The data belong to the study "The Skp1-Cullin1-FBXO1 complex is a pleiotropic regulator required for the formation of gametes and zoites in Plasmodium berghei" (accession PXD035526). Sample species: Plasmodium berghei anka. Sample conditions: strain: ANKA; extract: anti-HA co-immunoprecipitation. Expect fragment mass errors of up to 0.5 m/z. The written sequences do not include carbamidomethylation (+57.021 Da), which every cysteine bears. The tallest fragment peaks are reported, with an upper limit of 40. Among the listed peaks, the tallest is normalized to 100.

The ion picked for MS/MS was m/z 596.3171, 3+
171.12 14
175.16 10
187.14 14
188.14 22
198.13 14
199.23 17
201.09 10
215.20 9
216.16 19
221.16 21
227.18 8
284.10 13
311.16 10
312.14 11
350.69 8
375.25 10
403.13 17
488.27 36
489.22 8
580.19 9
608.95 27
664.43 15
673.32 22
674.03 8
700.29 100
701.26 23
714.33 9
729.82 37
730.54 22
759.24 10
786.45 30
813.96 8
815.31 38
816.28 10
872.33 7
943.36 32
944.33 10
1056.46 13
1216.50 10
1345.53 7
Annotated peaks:
700.29 → y6
815.31 → y7
729.82 → y12(2+)
488.27 → y4
943.36 → y8
786.45 → y13(2+)
608.95 → y10(2+)
701.26 → y6 M+1
188.14 → y3(2+) or a2
673.32 → y11(2+)
216.16 → b2
664.43 → y11-H2O(2+)
198.13 → b2-H2O
1056.46 → y9
312.14 → b3-NH3
375.25 → y3
311.16 → b3-H2O
175.16 → y1
816.28 → y7 M+1
1216.50 → y10
944.33 → y8 M+1
714.33 → b6-NH3
350.69 → y6(2+)
489.22 → y4 M+1
1345.53 → y11
ID: NTIIECLKDPDISIR
Reliability: 99%
Mods: only the fixed ones; Chemical formula: C76H131N21O26S; Theoretical neutral mass: 1785.9295 Da; Error: -0.0 ppm; Share of listed intensity explained: 74%